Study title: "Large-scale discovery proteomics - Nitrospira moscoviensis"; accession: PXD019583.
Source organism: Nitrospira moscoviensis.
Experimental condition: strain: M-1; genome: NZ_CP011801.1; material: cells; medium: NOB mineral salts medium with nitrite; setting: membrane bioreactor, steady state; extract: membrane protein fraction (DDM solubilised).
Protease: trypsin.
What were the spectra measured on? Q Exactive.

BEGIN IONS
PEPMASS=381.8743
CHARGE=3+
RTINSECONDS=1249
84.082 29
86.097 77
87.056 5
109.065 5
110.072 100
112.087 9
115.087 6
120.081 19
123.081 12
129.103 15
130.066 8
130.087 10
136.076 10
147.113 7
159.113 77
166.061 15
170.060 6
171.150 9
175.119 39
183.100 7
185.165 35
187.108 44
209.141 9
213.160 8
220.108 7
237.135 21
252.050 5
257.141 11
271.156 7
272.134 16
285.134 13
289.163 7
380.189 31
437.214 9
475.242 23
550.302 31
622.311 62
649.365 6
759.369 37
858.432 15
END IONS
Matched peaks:
87.056  imm N
110.072  imm H
112.087  imm R-NH3
120.081  imm F
159.113  a2
175.119  y1
187.108  b2
209.141  int VH-CO
237.135  int VH
257.141  int HF-CO
272.134  y2-NH3
285.134  int HF
289.163  y2
380.189  y5²⁺
475.242  y3
622.311  y4
759.369  y5
858.432  y6
Peptide: VSVVHFWNR - very high, 99%
Mods: none
Calculated mass: 1142.5985 Da
Error: +2.2 ppm
Matched intensity: 62%
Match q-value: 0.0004
From protein: Putative Vitamin B12 transporter BtuB (NITMOv2_1830, A0A0K2GBC1)